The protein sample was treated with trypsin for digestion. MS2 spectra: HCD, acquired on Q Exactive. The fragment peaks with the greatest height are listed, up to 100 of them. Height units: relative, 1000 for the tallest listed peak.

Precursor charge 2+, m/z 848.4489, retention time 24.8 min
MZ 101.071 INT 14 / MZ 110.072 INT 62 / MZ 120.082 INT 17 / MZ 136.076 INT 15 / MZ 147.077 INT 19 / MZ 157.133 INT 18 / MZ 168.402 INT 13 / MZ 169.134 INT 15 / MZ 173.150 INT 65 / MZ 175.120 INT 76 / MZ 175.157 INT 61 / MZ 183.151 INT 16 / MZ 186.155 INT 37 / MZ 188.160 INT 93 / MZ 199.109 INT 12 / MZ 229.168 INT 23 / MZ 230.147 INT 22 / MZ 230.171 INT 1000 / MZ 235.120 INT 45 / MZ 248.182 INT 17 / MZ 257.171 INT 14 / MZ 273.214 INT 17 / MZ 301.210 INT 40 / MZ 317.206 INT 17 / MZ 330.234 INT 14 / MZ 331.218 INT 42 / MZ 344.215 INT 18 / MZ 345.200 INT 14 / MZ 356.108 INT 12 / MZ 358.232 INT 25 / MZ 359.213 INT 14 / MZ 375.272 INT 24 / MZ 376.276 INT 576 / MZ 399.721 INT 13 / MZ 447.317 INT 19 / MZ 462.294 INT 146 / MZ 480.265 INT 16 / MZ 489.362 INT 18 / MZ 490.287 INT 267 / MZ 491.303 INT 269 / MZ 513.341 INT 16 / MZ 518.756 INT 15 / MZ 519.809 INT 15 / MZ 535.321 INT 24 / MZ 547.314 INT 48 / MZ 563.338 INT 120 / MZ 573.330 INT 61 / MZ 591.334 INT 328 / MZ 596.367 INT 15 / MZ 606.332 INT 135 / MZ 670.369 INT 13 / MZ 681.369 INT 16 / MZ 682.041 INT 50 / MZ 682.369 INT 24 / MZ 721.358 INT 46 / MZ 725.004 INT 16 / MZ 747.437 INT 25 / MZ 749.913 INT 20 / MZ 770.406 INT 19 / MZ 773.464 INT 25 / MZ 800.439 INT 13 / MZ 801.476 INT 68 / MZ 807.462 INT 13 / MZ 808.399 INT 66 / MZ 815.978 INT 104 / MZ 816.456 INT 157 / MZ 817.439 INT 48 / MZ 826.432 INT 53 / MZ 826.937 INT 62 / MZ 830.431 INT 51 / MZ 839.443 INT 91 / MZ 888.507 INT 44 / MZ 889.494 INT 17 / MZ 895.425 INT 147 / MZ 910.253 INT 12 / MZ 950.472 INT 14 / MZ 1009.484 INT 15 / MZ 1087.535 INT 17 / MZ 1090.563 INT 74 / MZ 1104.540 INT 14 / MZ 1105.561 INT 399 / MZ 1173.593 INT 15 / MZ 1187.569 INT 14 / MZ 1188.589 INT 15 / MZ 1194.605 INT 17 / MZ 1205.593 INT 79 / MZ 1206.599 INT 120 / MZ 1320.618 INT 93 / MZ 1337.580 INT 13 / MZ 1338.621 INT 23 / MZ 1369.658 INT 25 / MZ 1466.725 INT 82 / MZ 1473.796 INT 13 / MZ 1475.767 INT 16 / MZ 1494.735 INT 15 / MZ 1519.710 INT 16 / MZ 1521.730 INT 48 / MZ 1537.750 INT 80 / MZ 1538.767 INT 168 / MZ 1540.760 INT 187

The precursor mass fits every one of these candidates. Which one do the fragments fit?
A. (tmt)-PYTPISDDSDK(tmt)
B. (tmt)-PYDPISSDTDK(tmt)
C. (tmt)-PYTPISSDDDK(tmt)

Candidate C: (tmt)-PYTPISSDDDK(tmt).

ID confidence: very high, 99%
Annotation:
- imm Y, 136.076
- internal-TP, 199.109
- whole tag, 230.171
- y1, 376.276
- a2, 462.294
- b2, 490.287
- y2, 491.303
- a3, 563.338
- b3-H2O, 573.330
- b3, 591.334
- y3, 606.332
- b4-H2O, 670.369
- y4, 721.358
- b5, 801.476
- y5, 808.399
- parent-H2O++, 839.443
- b6, 888.507
- y6, 895.425
- b8, 1090.563
- y8, 1105.561
- b9-H2O, 1187.569
- y9-H2O, 1188.589
- b9, 1205.593
- y9, 1206.599
- b10, 1320.618
- y10, 1369.658